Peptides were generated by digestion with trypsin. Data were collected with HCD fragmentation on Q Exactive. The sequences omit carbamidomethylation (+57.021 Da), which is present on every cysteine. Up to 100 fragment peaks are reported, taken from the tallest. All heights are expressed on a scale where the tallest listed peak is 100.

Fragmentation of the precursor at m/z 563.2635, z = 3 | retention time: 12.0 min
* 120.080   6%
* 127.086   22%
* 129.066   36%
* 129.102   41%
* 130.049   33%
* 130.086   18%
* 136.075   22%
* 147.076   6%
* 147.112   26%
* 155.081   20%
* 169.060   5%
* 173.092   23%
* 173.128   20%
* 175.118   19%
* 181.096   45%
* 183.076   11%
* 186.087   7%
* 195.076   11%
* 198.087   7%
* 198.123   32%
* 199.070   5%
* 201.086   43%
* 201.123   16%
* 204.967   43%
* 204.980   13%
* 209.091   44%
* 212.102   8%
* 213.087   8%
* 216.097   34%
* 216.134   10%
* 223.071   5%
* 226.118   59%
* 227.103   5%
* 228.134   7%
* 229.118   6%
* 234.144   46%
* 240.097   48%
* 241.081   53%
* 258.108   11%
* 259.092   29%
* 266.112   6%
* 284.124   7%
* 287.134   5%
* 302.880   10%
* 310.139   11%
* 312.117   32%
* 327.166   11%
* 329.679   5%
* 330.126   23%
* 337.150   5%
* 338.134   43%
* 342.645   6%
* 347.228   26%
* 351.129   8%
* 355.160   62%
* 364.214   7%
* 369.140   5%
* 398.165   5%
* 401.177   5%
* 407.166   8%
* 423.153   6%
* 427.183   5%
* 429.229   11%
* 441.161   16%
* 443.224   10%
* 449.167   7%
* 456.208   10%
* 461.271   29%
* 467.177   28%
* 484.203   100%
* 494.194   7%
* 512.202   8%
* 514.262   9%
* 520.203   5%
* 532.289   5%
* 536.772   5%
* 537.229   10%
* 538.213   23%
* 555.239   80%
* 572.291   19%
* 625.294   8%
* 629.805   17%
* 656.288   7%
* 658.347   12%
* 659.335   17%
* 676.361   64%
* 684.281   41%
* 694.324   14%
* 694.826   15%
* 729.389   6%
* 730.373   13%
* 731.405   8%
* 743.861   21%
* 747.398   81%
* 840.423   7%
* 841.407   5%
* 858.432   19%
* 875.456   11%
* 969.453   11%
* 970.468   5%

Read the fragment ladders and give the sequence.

Precursor m/z = 563.2635, charge = 3+, neutral mass = 1686.769 Da.

y ladder (C-terminus first), start = water + proton (19.018):
y1 147.112: +128.094 = K
y2 234.144: +87.032 = S
y3 347.228: +113.084 = L/I
y4 461.271: +114.043 = N
y6 676.361: +215.090 = a gap that could be N + T, or Q + S
y7 747.398: +71.037 = A
y8 875.456: +128.058 = Q
How far from the last y ion to MH+? 812.32 = a stretch that the mass alone does not identify

The b-ion series, read from the N-terminus, with a start of 1.007 (one proton):
b 155.081: +154.074 = a gap that could be G + P
b 226.118: +71.037 = A
b 355.160: +129.042 = E
b 484.203: +129.043 = E
b 555.239: +71.036 = A
b 684.281: +129.042 = E

Given the precursor mass, the b ion at 684.281 and the y ion at 875.456 break bonds that are 129.05 apart: E

These steps get as far as [154.074]AEEAEEQA[215.090]NLSK, leaving the gaps open. Each L may be isoleucine.

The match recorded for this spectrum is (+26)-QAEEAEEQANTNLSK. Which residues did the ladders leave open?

- (+26)-Q: calculated 154.074, observed 154.074
- NT: calculated 215.091, observed 215.090
The peptide's calculated mass is 1686.770 Da.

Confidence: highly likely
Labelled peaks: 127.09 a(1)+ | 129.10 y(1)-H2O+ | 130.09 y(1)-NH3+ | 147.11 y(1)+ | 155.08 b(1)+ | 173.09 internal AE-CO | 173.13 internal LS-CO | 183.08 internal AE-H2O | 186.09 internal AN | 198.09 internal NT-H2O | 198.12 a(2)+ | 201.09 internal AE | 201.12 internal LS | 209.09 b(2)-NH3+ | 216.10 internal NT | 216.13 y(2)-H2O+ | 226.12 b(2)+ | 228.13 internal NL | 234.14 y(2)+ | 240.10 internal EQ-H2O | 241.08 internal EE-H2O | 258.11 internal EQ | 259.09 internal EE | 287.13 internal ANT | 312.12 internal AEE-H2O | 327.17 a(3)+ | 329.68 y(6)-H2O++ | 330.13 internal AEE | 337.15 b(3)-H2O+ | 338.13 b(3)-NH3+ | 347.23 y(3)+ | 355.16 b(3)+ | 401.18 internal ANTN | 429.23 y(8)-H2O++ | 443.22 internal NTNL | 456.21 a(4)+ | 461.27 y(4)+ | 467.18 b(4)-NH3+ | 484.20 b(4)+ | 537.23 b(5)-H2O+ | 538.21 b(5)-NH3+ | 555.24 b(5)+ | 656.29 a(6)+ | 658.35 y(6)-H2O+ | 659.34 y(6)-NH3+ | 676.36 y(6)+ | 684.28 b(6)+ | 729.39 y(7)-H2O+ | 730.37 y(7)-NH3+ | 747.40 y(7)+ | 858.43 y(8)-NH3+ | 875.46 y(8)+